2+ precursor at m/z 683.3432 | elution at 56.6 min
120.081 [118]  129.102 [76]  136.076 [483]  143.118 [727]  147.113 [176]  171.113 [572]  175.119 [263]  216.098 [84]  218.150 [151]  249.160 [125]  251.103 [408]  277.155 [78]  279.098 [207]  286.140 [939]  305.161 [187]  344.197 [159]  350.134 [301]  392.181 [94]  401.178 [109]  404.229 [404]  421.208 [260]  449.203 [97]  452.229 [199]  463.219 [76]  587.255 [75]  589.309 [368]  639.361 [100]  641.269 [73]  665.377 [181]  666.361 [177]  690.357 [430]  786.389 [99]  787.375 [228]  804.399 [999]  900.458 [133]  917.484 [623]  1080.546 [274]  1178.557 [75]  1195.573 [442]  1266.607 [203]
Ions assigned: y1 +K at 147.11; y2 +A at 218.15; y3 +W at 404.23; y5 +GQ at 589.31; y6 +T at 690.36; y7 +N at 804.40; y8 +L at 917.48; y9 +Y at 1080.55; y10 +D at 1195.57; y11 +A at 1266.61; b2 +VA at 171.11; b3 +D at 286.14; b4 +Y at 449.20; y1-H2O at 129.10; y7-H2O at 786.39; y7-NH3 at 787.38; y8-NH3 at 900.46; y10-NH3 at 1178.56; a2 at 143.12; a4 at 421.21; internal-NT at 216.10; internal-YL-CO at 249.16; internal-DY-CO at 251.10; internal-YL at 277.16; internal-DY at 279.10; internal-ADY at 350.13; internal-DYL at 392.18; internal-NTGQ at 401.18; internal-ADYL at 463.22; Y immonium at 136.08
Candidate peptides:
1. VADYLNTGQWAK (confidence 99%)
Elemental formula: C62H92N16O19; Mass error: -0.5 ppm; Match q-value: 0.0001; Protein match: Phosphoserine aminotransferase (serC, A0A857DEW4); Residues: 92-103; Organism: Dehalobacter restrictus; Observed mass: 1364.672 Da

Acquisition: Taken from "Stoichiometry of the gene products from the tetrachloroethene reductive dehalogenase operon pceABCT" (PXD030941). The origin of the sample is Dehalobacter restrictus. Cleavage enzyme: trypsin. The instrument was Orbitrap Exploris 480, and the fragmentation method was HCD.